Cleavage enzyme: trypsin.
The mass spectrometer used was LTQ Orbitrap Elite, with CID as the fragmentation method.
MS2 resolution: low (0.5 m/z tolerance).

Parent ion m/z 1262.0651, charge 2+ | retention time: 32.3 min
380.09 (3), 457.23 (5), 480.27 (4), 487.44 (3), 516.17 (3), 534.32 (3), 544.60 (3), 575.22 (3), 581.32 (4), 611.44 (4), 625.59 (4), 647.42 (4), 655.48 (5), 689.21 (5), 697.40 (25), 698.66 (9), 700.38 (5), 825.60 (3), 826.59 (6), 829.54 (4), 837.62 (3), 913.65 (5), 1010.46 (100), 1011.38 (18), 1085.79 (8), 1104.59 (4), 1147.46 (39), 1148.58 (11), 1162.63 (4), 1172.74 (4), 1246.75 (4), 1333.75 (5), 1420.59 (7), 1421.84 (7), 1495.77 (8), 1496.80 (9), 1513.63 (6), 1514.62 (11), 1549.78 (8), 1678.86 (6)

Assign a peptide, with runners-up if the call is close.
ETESSLAQQESSVHPSEYTEER [near certain]

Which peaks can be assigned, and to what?
647.42 -> b6 | 697.40 -> y5 | 700.38 -> b7-H2O | 826.59 -> y6 | 829.54 -> b8-NH3 | 913.65 -> y7 | 1010.46 -> y8 | 1011.38 -> y8 iso1 | 1085.79 -> b10-H2O | 1147.46 -> y9 | 1148.58 -> y9 iso1 | 1162.63 -> a11 | 1172.74 -> b11-H2O | 1246.75 -> y10 | 1333.75 -> y11 | 1420.59 -> y12 | 1495.77 -> b14-H2O | 1496.80 -> b14-NH3 | 1513.63 -> b14 | 1549.78 -> y13

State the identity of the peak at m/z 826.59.
Ion: y6. m/z: 826.59. Corresponds to the last 6 residues (EYTEER), charge 1+.

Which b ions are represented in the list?
b6 and b14.

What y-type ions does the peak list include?
y5, y6, y7, y8, y9, y10, y11, y12 and y13.